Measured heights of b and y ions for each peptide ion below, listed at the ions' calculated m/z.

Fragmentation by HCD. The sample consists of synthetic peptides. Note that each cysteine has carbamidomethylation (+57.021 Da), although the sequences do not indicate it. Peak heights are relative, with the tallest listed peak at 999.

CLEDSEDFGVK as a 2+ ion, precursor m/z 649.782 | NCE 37
<1138.526, 110> y10
<1025.442, 619> y9
<896.400, 460> y8
<781.373, 430> y7
<694.341, 160> y6
<565.298, 380> y5
<518.192, 110> b4
<450.271, 999> y4
<403.165, 260> b3
<391.190, 60> y7²⁺
<303.203, 709> y3
<274.122, 539> b2
<246.181, 260> y2
<147.113, 819> y1

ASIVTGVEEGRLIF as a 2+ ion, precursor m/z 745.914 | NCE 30
<1219.668, 280> y11
<1212.658, 160> b12
<1120.600, 999> y10
<1099.574, 100> b11
<1019.552, 779> y9
<962.531, 160> y8
<863.462, 430> y7
<734.420, 190> y6
<605.377, 170> y5
<550.291, 100> b11²⁺
<529.298, 80> b6
<472.277, 100> b5
<371.229, 190> b4
<279.170, 50> y2
<272.160, 320> b3
<166.086, 70> y1
<159.076, 50> b2

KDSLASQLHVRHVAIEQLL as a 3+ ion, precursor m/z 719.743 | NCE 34
<1079.584, 50> b10
<1013.563, 30> b18²⁺
<980.516, 60> b9
<957.021, 400> b17²⁺
<892.992, 709> b16²⁺
<843.457, 120> b8
<828.471, 470> b15²⁺
<785.477, 30> y7
<771.929, 999> b14²⁺
<736.410, 400> b13²⁺
<730.373, 60> b7
<686.876, 360> b12²⁺
<618.346, 80> b11²⁺
<602.314, 30> b6
<515.282, 559> b5
<490.762, 50> b9²⁺
<444.245, 60> b4
<373.245, 20> y3
<331.161, 50> b3
<245.186, 410> y2
<244.129, 200> b2
<132.102, 350> y1

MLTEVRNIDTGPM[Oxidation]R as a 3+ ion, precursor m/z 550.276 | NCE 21
<844.435, 10> b7
<759.391, 190> y13²⁺
<702.849, 999> y12²⁺
<692.303, 50> y6
<652.325, 90> y11²⁺
<587.803, 80> y10²⁺
<587.300, 10> b10²⁺
<577.276, 50> y5
<538.269, 50> y9²⁺
<536.776, 30> b9²⁺
<479.263, 10> b8²⁺
<476.229, 20> y4
<419.207, 10> y3
<346.180, 20> b3
<289.142, 10> y5²⁺
<245.132, 180> b2

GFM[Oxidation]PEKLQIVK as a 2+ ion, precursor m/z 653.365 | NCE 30
<1159.618, 50> b10
<1101.634, 30> y9
<1060.550, 110> b9
<954.598, 999> y8
<947.466, 100> b8
<857.545, 50> y7
<819.407, 30> b7
<728.503, 90> y6
<624.855, 40> y10²⁺
<600.408, 80> y5
<551.320, 340> y9²⁺
<530.778, 30> b9²⁺
<487.324, 50> y4
<477.803, 220> y8²⁺
<474.236, 70> b8²⁺
<359.265, 50> y3
<352.133, 280> b3
<246.181, 220> y2
<205.097, 320> b2
<147.113, 230> y1